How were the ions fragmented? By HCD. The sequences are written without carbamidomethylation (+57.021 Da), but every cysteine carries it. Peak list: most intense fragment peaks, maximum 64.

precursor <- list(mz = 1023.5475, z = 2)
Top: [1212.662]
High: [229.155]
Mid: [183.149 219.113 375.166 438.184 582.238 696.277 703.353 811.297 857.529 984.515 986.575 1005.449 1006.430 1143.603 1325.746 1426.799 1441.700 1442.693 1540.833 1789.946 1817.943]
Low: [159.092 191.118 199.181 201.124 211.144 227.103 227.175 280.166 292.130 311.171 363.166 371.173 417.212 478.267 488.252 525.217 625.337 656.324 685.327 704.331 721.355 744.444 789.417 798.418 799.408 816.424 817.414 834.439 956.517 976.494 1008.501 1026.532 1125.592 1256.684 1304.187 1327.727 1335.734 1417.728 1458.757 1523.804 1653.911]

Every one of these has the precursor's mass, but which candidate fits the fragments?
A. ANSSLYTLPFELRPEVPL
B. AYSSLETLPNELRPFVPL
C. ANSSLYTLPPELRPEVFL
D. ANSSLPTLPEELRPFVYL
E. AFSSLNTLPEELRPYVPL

(E)

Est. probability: 0.99
Ions assigned: 1212.662: y10, 229.155: y2, 1540.833: y13, 1325.746: y11, 1426.799: y12, 1817.943: b16, 1789.946: a16, 857.529: y7, 986.575: y8, 219.113: b2, 375.166: b4-H2O, 703.353: b7-H2O, 1458.757: b13, 744.444: y6, 191.118: a2, 704.331: b7-NH3, 817.414: b8-NH3, 816.424: b8-H2O, 201.124: SL internal, 488.252: b5-H2O, 721.355: b7, 834.439: b8, 211.144: y2-H2O, 1523.804: y13-NH3, 227.103: PE internal, 1653.911: y14